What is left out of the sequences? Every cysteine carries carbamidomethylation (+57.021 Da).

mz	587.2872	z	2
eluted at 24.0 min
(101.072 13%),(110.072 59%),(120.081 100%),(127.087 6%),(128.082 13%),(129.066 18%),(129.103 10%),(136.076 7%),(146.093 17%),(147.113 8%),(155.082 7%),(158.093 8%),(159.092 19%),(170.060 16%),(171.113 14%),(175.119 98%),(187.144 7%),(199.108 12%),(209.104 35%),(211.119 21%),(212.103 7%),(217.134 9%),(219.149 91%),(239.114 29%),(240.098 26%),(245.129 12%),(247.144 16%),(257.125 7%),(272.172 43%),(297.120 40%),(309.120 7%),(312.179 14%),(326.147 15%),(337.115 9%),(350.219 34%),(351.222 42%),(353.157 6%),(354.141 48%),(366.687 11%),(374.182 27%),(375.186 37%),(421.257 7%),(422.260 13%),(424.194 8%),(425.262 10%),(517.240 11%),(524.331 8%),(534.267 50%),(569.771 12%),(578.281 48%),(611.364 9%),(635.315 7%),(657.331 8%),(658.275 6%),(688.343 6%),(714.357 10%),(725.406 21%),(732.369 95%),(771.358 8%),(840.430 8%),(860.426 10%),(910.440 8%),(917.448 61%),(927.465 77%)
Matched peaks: 101.072 -> a1; 120.081 -> imm F; 129.066 -> GA internal; 158.093 -> y1-NH3; 171.113 -> PT-CO internal; 175.119 -> y1; 199.108 -> PT internal; 217.134 -> PF-CO internal; 239.114 -> b2-H2O; 240.098 -> b2-NH3; 245.129 -> PF internal; 257.125 -> b2; 297.120 -> b3-NH3; 353.157 -> b4-H2O; 354.141 -> b4-NH3; 366.687 -> y6^2+; 424.194 -> b5-H2O; 517.240 -> y4-NH3; 534.267 -> y4; 578.281 -> parent-H2O^2+; 635.315 -> y5; 714.357 -> y6-H2O; 732.369 -> y6; 860.426 -> y8; 917.448 -> y9
Possible peptides:
#1 QQGGAPTPFDR - very high, 99%
Formula: C50H76N16O17
Monoisotopic mass: 1172.5574 Da
Explained intensity: 50%
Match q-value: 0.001
Species: Homo sapiens
Peptide ends: one end was not made by the enzyme
Residues whose order the peaks leave open: G4-A5, P8-D10

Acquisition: organism=Homo sapiens. Recorded for this sample: material: brain microvessels; extract: tryptic peptides (FASP). Cleaved with trypsin. The instrument in this experiment was Q Exactive HF; ions were fragmented by HCD.